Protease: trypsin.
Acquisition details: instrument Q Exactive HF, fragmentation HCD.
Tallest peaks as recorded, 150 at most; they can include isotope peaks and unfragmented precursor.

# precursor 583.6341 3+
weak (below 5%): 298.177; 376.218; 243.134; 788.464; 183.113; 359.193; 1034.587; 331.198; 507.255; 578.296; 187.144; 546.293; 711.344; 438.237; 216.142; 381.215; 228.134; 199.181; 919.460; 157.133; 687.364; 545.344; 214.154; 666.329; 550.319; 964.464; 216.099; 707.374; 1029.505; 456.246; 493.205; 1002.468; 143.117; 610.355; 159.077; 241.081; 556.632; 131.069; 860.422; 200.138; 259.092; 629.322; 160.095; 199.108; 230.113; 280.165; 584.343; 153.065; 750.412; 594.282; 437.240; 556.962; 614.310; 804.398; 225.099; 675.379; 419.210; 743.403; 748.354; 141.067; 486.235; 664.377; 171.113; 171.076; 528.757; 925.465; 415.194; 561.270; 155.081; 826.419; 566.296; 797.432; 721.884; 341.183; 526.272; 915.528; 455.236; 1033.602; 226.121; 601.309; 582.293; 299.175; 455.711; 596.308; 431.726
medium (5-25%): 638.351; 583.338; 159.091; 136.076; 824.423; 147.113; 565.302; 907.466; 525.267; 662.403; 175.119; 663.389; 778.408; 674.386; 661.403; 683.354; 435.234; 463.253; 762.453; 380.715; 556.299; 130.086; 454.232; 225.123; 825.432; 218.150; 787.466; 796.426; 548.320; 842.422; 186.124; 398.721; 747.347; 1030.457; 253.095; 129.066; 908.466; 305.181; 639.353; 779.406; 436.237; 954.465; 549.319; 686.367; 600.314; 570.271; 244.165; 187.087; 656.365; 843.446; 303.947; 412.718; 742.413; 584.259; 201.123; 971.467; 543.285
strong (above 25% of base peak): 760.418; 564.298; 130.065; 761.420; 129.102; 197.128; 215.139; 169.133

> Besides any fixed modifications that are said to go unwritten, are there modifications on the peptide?
Reportable modification: yes; oxidation on M8.

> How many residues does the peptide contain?
Length: 16 residues.

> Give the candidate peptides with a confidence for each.
ELGKDIWM[Oxidation]PVTSASAK (99%)

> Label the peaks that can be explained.
y8	760.418
y6	564.298
y8 isotope	761.420
y1-18	129.102
PV internal	197.128
a2	215.139
PV-28 internal	169.133
b6-18	638.351
Imm-W	159.091
b7-18	824.423
y1	147.113
y6 isotope	565.302
y9	907.466
b5-18	525.267
y5	463.253
y8^2+	380.715
y1-17	130.086
y9^2+	454.232
b2-18	225.123
b7-18 isotope	825.432
y2	218.150
GK internal	186.124
y9 isotope	908.466
y3	305.181
b6-18 isotope	639.353
b6	656.365
b7-18^2+	412.718
y8-18	742.413
y2-17	201.123
b8-18	971.467
b5	543.285
PVT internal	298.177
y4	376.218
b2	243.134
y4-17	359.193
y6-18	546.293
a2 isotope	216.142
y8^2+ isotope	381.215
PVTSA internal	456.246
LG-28 internal	143.117
SA internal	159.077
y2-18	200.138
Imm-W isotope	160.095
ASA internal	230.113
PVT-18 internal	280.165
y8-17	743.403
SA-18 internal	141.067
b8-18^2+	486.235
LG internal	171.113
DIW internal	415.194
b5-18 isotope	526.272

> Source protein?
Titin (Ttn, A2ASS6), residues 18742 to 18757.

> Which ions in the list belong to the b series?
b2, b5 and b6.

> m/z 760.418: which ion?
The peak at m/z 760.418 belongs to y8, i.e. the last 8 residues (PVTSASAK), charge 1+.

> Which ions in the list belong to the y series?
y1, y2, y3, y4, y5, y6, y8 and y9.